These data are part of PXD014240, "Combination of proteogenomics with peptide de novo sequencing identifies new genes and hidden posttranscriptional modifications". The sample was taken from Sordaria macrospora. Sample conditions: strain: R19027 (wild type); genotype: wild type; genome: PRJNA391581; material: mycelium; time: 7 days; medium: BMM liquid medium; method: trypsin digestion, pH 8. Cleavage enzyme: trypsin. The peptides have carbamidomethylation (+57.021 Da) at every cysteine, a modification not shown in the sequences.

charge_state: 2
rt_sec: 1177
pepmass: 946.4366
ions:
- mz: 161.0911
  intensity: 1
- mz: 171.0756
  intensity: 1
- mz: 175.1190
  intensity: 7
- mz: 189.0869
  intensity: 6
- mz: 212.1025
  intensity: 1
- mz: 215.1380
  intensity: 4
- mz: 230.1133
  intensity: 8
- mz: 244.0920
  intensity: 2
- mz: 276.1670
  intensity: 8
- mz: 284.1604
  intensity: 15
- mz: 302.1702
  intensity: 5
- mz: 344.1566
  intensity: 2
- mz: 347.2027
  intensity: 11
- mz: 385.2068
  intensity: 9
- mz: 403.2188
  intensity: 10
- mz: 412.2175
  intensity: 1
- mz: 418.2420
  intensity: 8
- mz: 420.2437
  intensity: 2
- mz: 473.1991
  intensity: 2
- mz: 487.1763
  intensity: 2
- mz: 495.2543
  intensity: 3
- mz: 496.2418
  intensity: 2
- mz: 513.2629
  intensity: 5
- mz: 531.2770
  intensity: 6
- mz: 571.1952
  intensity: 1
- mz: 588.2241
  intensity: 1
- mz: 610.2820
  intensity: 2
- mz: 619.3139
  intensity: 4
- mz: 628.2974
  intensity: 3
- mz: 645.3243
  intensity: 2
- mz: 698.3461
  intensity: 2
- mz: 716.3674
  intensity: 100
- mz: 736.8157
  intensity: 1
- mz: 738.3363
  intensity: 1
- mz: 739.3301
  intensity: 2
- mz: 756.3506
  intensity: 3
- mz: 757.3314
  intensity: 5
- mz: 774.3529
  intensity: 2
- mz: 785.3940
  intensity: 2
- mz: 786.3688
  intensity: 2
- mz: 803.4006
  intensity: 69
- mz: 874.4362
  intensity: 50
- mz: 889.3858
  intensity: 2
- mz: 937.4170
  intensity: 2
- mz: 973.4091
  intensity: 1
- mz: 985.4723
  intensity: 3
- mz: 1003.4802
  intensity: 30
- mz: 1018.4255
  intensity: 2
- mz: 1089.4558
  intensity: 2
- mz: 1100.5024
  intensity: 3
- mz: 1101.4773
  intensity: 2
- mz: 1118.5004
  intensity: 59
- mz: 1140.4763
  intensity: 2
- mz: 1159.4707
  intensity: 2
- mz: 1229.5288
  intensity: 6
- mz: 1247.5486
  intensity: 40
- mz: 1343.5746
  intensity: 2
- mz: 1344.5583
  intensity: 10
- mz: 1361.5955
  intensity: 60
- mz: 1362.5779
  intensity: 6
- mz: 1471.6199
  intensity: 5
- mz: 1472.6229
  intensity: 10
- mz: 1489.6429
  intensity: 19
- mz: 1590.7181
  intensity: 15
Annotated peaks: y_1 +R (175.1190); y_2 +T (276.1670); y_3 +A (347.2027); y_4 +A (418.2420); y_6 +SN (619.3139); y_7 +P (716.3674); y_8 +S (803.4006); y_9 +A (874.4362); y_10 +E (1003.4802); y_11 +D (1118.5004); y_12 +E (1247.5486); y_13 +N (1361.5955); y_14 +Q (1489.6429); y_15 +T (1590.7181); b_2 +TS (189.0869); b_3 +L (302.1702); b_4 +T (403.2188); b_5 +Q (531.2770); b_6 +N (645.3243); b_7 +E (774.3529); b_8 +D (889.3858); b_9 +E (1018.4255); b_10 +A (1089.4558); y_8-H2O (785.3940); y_8-NH3 (786.3688); y_10-H2O (985.4723); y_11-H2O (1100.5024); y_11-NH3 (1101.4773); y_12-H2O (1229.5288); y_13-NH3 (1344.5583); y_14-H2O (1471.6199); y_14-NH3 (1472.6229); y_14-NH3(2+) (736.8157); b_2-H2O (171.0756); b_3-H2O (284.1604); b_4-H2O (385.2068); b_5-H2O (513.2629); b_6-NH3 (628.2974); b_7-H2O (756.3506); b_7-NH3 (757.3314); b_11-NH3 (1159.4707); b_13-NH3 (1343.5746); a_2 (161.0911); precursor-H2O(2+) (937.4170); internal TQ-H2O (212.1025); internal LT (215.1380); internal TQ (230.1133); internal NE (244.0920); internal TQN (344.1566); internal TQNE (473.1991); internal QNED (487.1763)
Peptide call: TSLTQNEDEASPSNAATR - very high, 99%
Calculated mass: 1890.8555 Da
Error: +1.6 ppm
Explained intensity: 96%
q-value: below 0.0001
Neutral mass: 1890.859 Da